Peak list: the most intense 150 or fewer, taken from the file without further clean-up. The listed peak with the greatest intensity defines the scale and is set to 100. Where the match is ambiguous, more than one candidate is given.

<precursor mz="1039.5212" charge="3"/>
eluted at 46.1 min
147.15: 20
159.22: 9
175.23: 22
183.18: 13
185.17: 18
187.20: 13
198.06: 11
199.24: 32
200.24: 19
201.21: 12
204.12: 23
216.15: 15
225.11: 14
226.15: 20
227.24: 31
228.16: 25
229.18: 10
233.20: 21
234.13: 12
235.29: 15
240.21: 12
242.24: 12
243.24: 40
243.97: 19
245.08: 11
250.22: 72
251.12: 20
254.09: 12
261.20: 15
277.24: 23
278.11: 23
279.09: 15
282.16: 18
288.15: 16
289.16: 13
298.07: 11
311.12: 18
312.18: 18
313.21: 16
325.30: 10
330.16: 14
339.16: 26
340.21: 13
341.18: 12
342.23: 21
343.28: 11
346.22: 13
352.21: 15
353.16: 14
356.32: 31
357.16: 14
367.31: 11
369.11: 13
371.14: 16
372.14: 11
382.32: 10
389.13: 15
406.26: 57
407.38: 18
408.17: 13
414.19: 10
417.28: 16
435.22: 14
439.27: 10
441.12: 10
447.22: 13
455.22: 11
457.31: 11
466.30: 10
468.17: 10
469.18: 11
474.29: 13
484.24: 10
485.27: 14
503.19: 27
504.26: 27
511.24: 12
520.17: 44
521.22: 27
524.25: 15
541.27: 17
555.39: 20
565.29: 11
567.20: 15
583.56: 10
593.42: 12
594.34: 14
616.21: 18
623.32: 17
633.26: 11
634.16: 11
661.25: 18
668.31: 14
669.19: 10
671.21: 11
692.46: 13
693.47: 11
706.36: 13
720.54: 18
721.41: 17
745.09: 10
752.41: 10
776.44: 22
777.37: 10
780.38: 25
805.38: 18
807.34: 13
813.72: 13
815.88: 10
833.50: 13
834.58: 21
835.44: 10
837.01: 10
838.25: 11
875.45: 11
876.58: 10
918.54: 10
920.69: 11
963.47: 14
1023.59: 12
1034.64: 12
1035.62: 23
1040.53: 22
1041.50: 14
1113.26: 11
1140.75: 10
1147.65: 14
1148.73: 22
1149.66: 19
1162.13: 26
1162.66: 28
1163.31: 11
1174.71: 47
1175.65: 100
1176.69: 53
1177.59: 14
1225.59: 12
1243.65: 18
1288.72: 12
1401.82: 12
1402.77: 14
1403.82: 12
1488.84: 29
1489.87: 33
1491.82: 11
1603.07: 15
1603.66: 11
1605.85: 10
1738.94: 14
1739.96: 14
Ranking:
1. NYQNIYPPSSTLHLSNIPTTVTEEEIR, 0.90
PTMs: none | Formula: C137H214N36O47 | Calculated mass: 3115.5462 Da | Backbone bonds with an ion: 10 of 26 | Taxon: Apis mellifera | Observed mass: 3115.542 Da | Stretches of unproven order: N1-Y2, I5-L12, H13-L14, N16-I17, P18-V21, T22-E24, E25-I26
Interpreted peaks:
175.23 y1
250.22 a2
261.20 b2-17
278.11 b2
406.26 b3
407.38 b3 isotope
417.28 y3
520.17 b4
745.09 y13^2+
776.44 y6
777.37 y6 isotope
875.45 y7 or b7-18
1174.71 y10
1401.82 y12
1488.84 y13
1489.87 y13 isotope
1738.94 y15
1739.96 y15 isotope

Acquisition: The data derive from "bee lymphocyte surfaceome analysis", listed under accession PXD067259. The sample was prepared from Apis mellifera. The sample: material: hemocytes; extract: cell-surface tryptic shaving peptides. Digestion enzyme: trypsin. Mass spectrometer Orbitrap Exploris 240, fragmentation HCD. MS2 resolution: low (0.5 m/z tolerance).